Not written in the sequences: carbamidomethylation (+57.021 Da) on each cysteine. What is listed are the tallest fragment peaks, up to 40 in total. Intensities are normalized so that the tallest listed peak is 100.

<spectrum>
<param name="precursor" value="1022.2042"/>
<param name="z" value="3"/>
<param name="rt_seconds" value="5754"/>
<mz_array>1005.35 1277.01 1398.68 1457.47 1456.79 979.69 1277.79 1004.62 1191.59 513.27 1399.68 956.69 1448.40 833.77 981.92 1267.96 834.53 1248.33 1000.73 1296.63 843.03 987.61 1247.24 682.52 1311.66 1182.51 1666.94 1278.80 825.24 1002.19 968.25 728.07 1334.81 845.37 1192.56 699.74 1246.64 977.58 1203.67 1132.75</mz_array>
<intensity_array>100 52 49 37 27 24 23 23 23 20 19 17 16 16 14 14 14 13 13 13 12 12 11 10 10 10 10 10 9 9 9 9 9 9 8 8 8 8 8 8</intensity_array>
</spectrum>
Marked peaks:
- y4+, 513.27
- b15++, 728.07
- b17++, 833.77
- y22++, 1132.75
- b24-H2O++, 1182.51
- b24++, 1191.59
- y24++, 1246.64
- b25++, 1248.33
- b26++, 1277.01
- y25++, 1296.63
- y13+, 1398.68
- y13+ isotope, 1399.68
- b29++, 1456.79
- b17+, 1666.94
Putative IDs:
1. TLTGTVIDSGDGVTHVIPVAEGYVIGSCIK[Label:13C(6)] - high, 90%
Modified residues: a heavy SILAC label on K30 | Molecular formula: C128[13C]6H220N34O45S | Explained intensity: 39% | Bond coverage: 9 of 29 | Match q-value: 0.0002 | Species: Mus musculus

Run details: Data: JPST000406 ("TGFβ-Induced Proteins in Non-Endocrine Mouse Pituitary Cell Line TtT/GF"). The origin of the sample is Mus musculus. Recorded for this sample: strain: TtT/GF; material: cultured cells; silac mix: vehicle (light) and TGFβ (heavy); fraction: fraction 5. The protease here was trypsin. Instrument | LTQ Orbitrap. Fragment masses are of low resolution, good to about 0.5 m/z.